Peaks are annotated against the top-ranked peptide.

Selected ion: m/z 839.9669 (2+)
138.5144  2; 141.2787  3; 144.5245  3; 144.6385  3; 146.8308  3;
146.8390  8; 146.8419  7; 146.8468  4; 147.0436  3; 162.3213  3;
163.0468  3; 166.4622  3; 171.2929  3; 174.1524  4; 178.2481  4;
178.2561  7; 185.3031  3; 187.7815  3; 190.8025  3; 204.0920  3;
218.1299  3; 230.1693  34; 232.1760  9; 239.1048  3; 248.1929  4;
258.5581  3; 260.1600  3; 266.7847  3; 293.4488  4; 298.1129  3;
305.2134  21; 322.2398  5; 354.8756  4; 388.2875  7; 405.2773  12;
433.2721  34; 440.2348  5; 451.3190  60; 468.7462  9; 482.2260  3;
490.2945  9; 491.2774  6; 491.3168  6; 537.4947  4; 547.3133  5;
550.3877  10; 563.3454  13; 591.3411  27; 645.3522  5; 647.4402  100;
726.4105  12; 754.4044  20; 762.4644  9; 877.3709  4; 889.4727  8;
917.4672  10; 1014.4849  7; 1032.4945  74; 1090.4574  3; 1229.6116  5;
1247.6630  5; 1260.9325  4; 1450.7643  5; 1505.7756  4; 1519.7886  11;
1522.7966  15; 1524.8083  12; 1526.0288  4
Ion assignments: 647.4402 y3; 1032.4945 b6; 451.3190 y1; 433.2721 b1; 591.3411 b3; 305.2134 whole tag; 754.4044 b4; 563.3454 a3; 726.4105 a4; 405.2773 a1; 917.4672 b5; 550.3877 y2; 490.2945 b2; 762.4644 y4; 889.4727 a5; 1014.4849 b6-H2O
Call: (tmtpro)-QGTYYDPVK(tmtpro)
Estimated confidence: 99%
Modifications: a TMTpro tag on the N-terminus and a TMTpro tag on K9; Chemical formula: C65[13C]14H121N13[15N]4O22; Explained intensity: 61%; Backbone bonds with an ion: 8 of 8; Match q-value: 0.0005; Protein match: Latent-transforming growth factor beta-binding protein 1 (LTBP1, Q14766); Residues: 1454-1462; Protein's organism: Homo sapiens

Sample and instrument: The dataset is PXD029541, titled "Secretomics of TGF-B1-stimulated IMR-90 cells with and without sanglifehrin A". Taxon: Homo sapiens. For digestion, trypsin was used.